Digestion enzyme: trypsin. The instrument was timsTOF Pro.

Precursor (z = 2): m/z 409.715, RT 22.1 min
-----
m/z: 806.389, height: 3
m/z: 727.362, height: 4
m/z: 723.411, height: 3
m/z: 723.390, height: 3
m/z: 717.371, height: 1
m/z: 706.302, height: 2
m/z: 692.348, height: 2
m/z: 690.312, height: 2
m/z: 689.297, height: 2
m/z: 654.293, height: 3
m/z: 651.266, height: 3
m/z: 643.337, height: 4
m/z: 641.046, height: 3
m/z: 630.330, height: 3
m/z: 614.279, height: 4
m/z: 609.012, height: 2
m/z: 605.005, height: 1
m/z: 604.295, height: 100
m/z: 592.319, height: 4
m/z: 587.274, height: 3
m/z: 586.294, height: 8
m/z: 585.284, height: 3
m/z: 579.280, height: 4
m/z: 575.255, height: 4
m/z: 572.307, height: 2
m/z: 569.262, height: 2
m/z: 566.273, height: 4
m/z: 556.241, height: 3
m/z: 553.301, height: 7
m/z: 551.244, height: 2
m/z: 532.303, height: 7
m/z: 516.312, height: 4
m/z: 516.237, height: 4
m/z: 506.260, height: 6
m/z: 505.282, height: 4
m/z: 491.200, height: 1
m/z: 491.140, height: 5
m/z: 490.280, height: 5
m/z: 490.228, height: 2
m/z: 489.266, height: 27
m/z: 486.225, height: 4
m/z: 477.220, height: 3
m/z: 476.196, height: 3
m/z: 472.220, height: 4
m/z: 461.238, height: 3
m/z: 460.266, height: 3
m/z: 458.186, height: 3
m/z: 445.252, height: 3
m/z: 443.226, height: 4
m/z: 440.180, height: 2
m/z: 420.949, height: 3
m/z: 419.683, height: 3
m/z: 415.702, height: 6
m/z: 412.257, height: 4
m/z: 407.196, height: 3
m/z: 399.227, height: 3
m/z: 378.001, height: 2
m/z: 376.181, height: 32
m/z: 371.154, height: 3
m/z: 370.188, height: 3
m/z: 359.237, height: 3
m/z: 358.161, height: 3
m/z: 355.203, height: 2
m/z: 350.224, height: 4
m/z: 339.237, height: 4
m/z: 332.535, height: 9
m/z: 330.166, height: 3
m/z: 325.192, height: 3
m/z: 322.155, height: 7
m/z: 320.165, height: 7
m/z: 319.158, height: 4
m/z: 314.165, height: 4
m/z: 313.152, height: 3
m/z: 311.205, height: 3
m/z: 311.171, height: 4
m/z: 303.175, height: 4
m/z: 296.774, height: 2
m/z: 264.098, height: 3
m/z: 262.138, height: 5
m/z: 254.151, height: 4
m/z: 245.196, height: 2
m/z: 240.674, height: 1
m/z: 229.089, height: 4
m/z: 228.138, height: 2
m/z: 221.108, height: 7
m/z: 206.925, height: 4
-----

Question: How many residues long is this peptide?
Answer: 8 residues in total.

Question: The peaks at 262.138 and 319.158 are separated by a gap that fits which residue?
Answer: The peaks are 57.020 apart, matching glycine (G) with residue mass 57.021.

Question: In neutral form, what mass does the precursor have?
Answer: The m/z less the proton mass (1.00728), all multiplied by 2, is 817.415 Da.

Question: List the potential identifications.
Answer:
1. TLDLGGDK - 99%

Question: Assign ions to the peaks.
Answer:
m/z 262.138: y2
m/z 319.158: y3
m/z 376.181: y4
m/z 489.266: y5
m/z 604.295: y6
m/z 717.371: y7
m/z 330.166: b3
m/z 586.294: y6-H2O
m/z 587.274: y6-NH3